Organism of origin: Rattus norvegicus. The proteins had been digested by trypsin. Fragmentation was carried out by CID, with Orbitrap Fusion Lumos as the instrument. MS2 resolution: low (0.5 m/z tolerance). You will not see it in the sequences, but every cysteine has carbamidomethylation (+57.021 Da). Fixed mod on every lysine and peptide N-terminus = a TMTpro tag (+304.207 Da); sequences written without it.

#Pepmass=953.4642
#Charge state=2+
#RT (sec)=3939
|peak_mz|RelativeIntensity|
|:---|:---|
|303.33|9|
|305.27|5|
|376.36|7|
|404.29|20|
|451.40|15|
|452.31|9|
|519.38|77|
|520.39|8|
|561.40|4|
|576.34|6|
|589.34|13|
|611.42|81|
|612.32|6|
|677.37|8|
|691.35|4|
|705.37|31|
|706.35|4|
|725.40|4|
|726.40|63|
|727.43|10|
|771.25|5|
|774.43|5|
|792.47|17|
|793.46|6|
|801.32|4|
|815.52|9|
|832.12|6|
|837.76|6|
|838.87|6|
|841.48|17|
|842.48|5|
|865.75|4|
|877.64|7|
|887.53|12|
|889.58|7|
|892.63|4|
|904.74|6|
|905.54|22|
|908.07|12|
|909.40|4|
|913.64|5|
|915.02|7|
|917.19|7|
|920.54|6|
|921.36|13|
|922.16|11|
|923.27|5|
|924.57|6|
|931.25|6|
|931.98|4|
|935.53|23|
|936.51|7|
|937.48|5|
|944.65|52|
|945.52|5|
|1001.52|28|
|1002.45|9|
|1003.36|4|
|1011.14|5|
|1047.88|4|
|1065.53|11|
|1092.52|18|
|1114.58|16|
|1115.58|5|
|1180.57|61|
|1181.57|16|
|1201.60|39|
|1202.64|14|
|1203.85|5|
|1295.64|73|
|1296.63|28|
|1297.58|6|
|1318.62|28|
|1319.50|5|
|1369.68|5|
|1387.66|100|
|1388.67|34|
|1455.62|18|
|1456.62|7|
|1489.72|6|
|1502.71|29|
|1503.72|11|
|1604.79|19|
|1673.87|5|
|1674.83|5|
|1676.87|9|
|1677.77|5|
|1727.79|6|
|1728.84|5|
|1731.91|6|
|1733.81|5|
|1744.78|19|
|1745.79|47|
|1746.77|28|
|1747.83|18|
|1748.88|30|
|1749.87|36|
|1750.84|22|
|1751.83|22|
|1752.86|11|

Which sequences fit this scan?
VDGESLCDDCK, probability 99%

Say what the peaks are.
376.36 a1; 404.29 b1; 451.40 y1; 519.38 b2; 520.39 b2 13C; 576.34 b3; 611.42 y2; 612.32 y2 13C; 677.37 a4; 705.37 b4; 706.35 b4 13C; 726.40 y3; 727.43 y3 13C; 774.43 b5-H2O; 792.47 b5; 793.46 b5 13C; 841.48 y4; 842.48 y4 13C; 887.53 b6-H2O; 905.54 b6; 944.65 precursor-H2O^2; 1001.52 y5; 1002.45 y5 13C; 1065.53 b7; 1114.58 y6; 1115.58 y6 13C; 1180.57 b8; 1181.57 b8 13C; 1201.60 y7; 1202.64 y7 13C; 1295.64 b9; 1296.63 b9 13C; 1369.68 y9-H2O; 1387.66 y9; 1388.67 y9 13C; 1455.62 b10; 1456.62 b10 13C; 1502.71 y10; 1503.72 y10 13C